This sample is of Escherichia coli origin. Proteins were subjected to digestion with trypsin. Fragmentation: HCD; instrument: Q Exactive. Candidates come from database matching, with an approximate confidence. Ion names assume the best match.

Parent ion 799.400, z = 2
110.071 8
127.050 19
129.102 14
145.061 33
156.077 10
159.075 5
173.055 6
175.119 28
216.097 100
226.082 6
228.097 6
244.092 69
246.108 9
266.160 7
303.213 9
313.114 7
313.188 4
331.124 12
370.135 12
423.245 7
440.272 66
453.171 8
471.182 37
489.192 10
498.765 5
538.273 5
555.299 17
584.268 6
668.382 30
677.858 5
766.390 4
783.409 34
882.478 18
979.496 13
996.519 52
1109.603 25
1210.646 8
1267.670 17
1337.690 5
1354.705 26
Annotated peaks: {"immonium H": 110.07, "a1": 145.06, "internal AS": 159.08, "b1": 173.06, "y1": 175.12, "a2": 216.10, "b2-H2O": 226.08, "internal SGT-H2O": 228.10, "b2": 244.09, "internal SGT": 246.11, "internal HK": 266.16, "y2": 303.21, "b3-H2O": 313.11, "b3": 331.12, "b4-H2O": 370.14, "y3-NH3": 423.25, "y3": 440.27, "b5-H2O": 471.18, "b5": 489.19, "y8++": 498.77, "y4-NH3": 538.27, "y4": 555.30, "b6-H2O": 584.27, "y5": 668.38, "y12++": 677.86, "y6-NH3": 766.39, "y6": 783.41, "y7": 882.48, "y8-NH3": 979.50, "y8": 996.52, "y9": 1109.60, "y10": 1210.65, "y11": 1267.67, "y12-NH3": 1337.69, "y12": 1354.71}
Suggested sequence: [+57.0215]-DASGTINVDIDHKR
Chance of being right: 90%
Modifications: carbamidomethylation on the N-terminus
Formula: C65H108N22O25
Theoretical neutral mass: 1596.7856 Da
Share of listed intensity explained: 93%
Bonds covered: 13 of 13
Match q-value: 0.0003
Source protein: Protein YgiW (ygiW, P0ADU6)
Precursor neutral mass: 1596.785 Da
Residues whose order the peaks leave open: none